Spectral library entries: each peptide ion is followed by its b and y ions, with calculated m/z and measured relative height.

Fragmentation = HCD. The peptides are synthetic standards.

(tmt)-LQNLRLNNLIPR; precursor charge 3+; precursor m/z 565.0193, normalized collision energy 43
```
175.12 : 3999 y1
272.17 : 5698 y2
343.25 : 2400 b1
385.26 : 1300 y3
427.77 : 1000 b5²⁺
471.31 : 2600 b2
484.32 : 100 b6²⁺
498.34 : 1100 y4
541.34 : 2000 b7²⁺
554.85 : 400 y9²⁺
585.36 : 3899 b3
598.36 : 10000 b8²⁺
611.87 : 400 y10²⁺
612.38 : 1300 y5
654.90 : 2800 b9²⁺
675.90 : 900 y11²⁺
698.44 : 1000 b4
711.44 : 800 b10²⁺
726.43 : 1600 y6
759.97 : 400 b11²⁺
839.51 : 1700 y7
1195.71 : 200 b8
```

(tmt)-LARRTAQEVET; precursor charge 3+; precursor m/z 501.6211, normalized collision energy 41
```
120.07 : 4800 y1
285.70 : 300 b3²⁺
343.25 : 400 b1
449.79 : 2100 b6²⁺
513.82 : 2100 b7²⁺
578.34 : 10000 b8²⁺
627.88 : 700 b9²⁺
692.40 : 1200 b10²⁺
```

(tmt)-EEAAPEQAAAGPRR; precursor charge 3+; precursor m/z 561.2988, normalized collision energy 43
```
175.12 : 4399 y1
214.64 : 200 y3²⁺
243.15 : 500 y4²⁺
278.67 : 500 y5²⁺
314.19 : 800 y6²⁺
331.22 : 800 y2
349.71 : 600 y7²⁺
359.21 : 1500 b1
413.74 : 1400 y8²⁺
428.27 : 200 y3
478.26 : 200 y9²⁺
485.29 : 600 y4
488.26 : 3501 b2
526.78 : 1400 y10²⁺
556.33 : 800 y5
559.29 : 6299 b3
562.30 : 500 y11²⁺
597.82 : 500 y12²⁺
627.37 : 900 y6
630.33 : 10000 b4
662.34 : 400 y13²⁺
698.41 : 600 y7
727.38 : 300 b5
754.39 : 300 b13²⁺
826.46 : 200 y8
856.42 : 1500 b6
984.48 : 200 b7
1052.56 : 300 y10
```

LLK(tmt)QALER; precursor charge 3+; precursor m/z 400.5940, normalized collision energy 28
```
175.12 : 6802 y1
227.18 : 800 b2
292.72 : 500 b3²⁺
304.16 : 1400 y2
417.25 : 2700 y3
487.30 : 10000 y6²⁺
488.28 : 3501 y4
543.85 : 3201 y7²⁺
616.34 : 2200 y5
```

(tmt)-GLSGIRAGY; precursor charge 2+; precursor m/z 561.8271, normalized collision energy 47
```
182.08 : 2300 y1
239.10 : 1400 y2
287.19 : 2400 b1
310.14 : 200 y3
400.28 : 2300 b2
407.26 : 500 b6²⁺
466.24 : 500 y4
471.29 : 400 b8²⁺
487.31 : 3501 b3
544.33 : 10000 b4
579.32 : 200 y5
636.35 : 500 y6
657.41 : 1500 b5
723.38 : 600 y7
836.46 : 200 y8
```

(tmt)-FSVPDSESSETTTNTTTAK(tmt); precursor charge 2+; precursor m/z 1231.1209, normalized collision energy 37
```
376.28 : 3401 y1
377.24 : 3201 b1
447.31 : 2200 y2
464.27 : 10000 b2
548.36 : 2000 y3
563.34 : 6401 b3
649.41 : 1400 y4
750.46 : 1100 y5
775.42 : 2700 b5
862.45 : 400 b6
864.50 : 1000 y6
965.55 : 1000 y7
991.49 : 700 b7
1066.59 : 700 y8
1078.53 : 300 b8
1165.56 : 200 b9
1167.64 : 700 y9
1294.60 : 300 b10
1296.68 : 200 y10
1383.72 : 200 y11
1470.75 : 200 y12
1686.82 : 200 y14
1898.90 : 200 y16
```

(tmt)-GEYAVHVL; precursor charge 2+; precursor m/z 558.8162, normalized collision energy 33
```
231.17 : 500 y2
368.23 : 1100 y3
416.23 : 300 b2
443.73 : 10000 b6²⁺
493.27 : 1400 b7²⁺
579.30 : 400 b3
650.33 : 2500 b4
749.40 : 6602 b5
886.46 : 300 b6
```